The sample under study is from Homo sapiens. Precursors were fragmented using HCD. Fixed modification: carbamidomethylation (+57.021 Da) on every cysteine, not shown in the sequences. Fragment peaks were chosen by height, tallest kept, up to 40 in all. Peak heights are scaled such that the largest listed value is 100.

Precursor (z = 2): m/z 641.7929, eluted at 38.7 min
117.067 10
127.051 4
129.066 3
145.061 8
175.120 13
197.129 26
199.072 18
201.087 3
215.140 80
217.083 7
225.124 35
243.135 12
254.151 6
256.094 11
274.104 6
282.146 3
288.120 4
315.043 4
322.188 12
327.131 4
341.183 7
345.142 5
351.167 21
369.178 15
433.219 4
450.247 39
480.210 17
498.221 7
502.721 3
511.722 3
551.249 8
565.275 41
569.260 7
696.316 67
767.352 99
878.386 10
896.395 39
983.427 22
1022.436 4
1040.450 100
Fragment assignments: 175.120 [y1], 322.188 [y2], 450.247 [y3], 565.275 [y4], 696.316 [y5], 767.352 [y6], 896.395 [y7], 983.427 [y8], 1040.450 [y9], 243.135 [b2], 433.219 [y3-NH3], 878.386 [y7-H2O], 1022.436 [y9-H2O], 511.722 [y9-H2O 2+], 225.124 [b2-H2O], 282.146 [b3-H2O], 369.178 [b4-H2O], 498.221 [b5-H2O], 569.260 [b6-H2O], 215.140 [a2], 117.067 [GS-CO internal], 127.051 [GS-H2O internal], 145.061 [GS internal], 199.072 [SE-H2O internal], 201.087 [EA internal], 217.083 [SE internal], 256.094 [GSE-H2O internal], 274.104 [GSE internal], 288.120 [SEA internal], 345.142 [GSEA internal]
Call: ELGSEAMDQFR
Certainty: 99%
Modifications: none
Formula: C53H83N15O20S
Calculated monoisotopic mass: 1281.5660 Da
Mass error: +4.1 ppm
Matched intensity: 87%
Bonds covered: 9 of 10
Species: Homo sapiens
Observed mass: 1281.571 Da
Order not fixed by the main ion series: E1-L2